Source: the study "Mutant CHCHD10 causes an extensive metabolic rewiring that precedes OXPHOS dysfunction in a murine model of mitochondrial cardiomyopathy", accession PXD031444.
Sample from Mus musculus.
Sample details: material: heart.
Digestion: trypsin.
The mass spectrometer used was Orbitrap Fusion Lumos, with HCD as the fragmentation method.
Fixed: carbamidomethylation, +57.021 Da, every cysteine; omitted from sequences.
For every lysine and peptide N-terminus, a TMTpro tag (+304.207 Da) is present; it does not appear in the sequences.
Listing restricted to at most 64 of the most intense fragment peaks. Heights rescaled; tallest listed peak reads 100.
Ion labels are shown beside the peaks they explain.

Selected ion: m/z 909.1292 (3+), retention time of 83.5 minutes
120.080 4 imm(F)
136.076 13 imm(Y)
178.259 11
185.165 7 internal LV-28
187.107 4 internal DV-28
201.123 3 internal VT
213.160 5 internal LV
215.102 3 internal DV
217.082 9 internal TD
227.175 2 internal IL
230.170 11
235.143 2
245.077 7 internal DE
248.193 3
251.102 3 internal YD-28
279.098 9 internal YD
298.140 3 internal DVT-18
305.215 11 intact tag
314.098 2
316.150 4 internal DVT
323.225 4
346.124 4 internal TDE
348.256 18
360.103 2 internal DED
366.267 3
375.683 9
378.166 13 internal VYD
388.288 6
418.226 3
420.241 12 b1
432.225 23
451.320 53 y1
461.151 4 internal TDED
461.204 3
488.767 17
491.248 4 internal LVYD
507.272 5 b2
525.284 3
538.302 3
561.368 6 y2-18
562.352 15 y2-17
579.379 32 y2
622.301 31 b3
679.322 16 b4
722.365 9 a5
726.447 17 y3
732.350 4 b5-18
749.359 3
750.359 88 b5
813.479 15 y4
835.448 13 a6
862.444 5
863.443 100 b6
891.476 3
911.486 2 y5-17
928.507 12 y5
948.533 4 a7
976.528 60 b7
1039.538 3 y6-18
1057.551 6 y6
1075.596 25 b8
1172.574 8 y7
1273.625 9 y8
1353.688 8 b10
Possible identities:
#1 DSN[Deamidated]GAILVYDVTDEDSFQK [99%]
Calculated monoisotopic mass: 2724.3627 Da
Mass error: +1.1 ppm
Intensity explained: 83%
Backbone bonds with an ion: 17 of 18
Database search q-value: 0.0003
Residues the ladder does not order: Y9-D10